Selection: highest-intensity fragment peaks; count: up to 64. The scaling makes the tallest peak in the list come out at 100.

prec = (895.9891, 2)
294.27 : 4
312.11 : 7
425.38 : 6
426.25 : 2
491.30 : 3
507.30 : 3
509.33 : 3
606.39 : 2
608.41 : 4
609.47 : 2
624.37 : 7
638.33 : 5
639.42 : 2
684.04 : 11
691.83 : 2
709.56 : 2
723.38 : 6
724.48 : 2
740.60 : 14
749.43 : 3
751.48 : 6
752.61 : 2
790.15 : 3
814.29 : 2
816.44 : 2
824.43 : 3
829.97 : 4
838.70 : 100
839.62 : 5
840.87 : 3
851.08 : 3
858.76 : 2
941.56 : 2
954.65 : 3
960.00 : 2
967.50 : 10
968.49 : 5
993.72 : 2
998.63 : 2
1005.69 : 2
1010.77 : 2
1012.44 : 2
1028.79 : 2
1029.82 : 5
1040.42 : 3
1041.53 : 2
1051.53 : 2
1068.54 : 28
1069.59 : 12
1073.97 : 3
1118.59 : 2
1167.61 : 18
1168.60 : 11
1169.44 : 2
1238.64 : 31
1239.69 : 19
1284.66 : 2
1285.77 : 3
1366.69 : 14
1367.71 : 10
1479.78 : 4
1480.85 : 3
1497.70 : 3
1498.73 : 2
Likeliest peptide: DPVIKAVTSEIMNVFK
Posterior probability: 99%
Calculated monoisotopic mass: 1789.9648 Da
Explained intensity: 80%
Bond coverage: 12 of 15
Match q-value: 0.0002
From protein: Lon protease homolog, mitochondrial (pim1, Q09769)
Residues: 339-354
Precursor neutral mass: 1789.964 Da
Peaks accounted for:
- 312.11: b3
- 425.38: b4
- 426.25: b4 13C
- 507.30: y4
- 606.39: b6-H2O
- 624.37: b6
- 638.33: y5
- 639.42: y5 13C
- 684.04: y12++
- 723.38: b7
- 724.48: b7 13C
- 740.60: y13++
- 751.48: y6
- 752.61: y6 13C
- 790.15: y14++
- 824.43: b8
- 838.70: y15++
- 967.50: y8
- 968.49: y8 13C
- 1040.42: b10
- 1041.53: b10 13C
- 1051.53: y9-NH3
- 1068.54: y9
- 1069.59: y9 13C
- 1167.61: y10
- 1168.60: y10 13C
- 1238.64: y11
- 1239.69: y11 13C
- 1284.66: b12
- 1366.69: y12
- 1367.71: y12 13C
- 1497.70: b14
- 1498.73: b14 13C

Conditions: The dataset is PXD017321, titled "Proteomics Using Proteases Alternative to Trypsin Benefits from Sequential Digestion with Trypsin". Biological source: Schizosaccharomyces pombe OY26. Sample conditions: strain: oy26; material: whole cell lysate; extract: in-gel digest with AspN. The digestion used Asp-N. The spectra come from LTQ Orbitrap Elite, and fragmentation was by CID. MS2 resolution: low (0.5 m/z tolerance).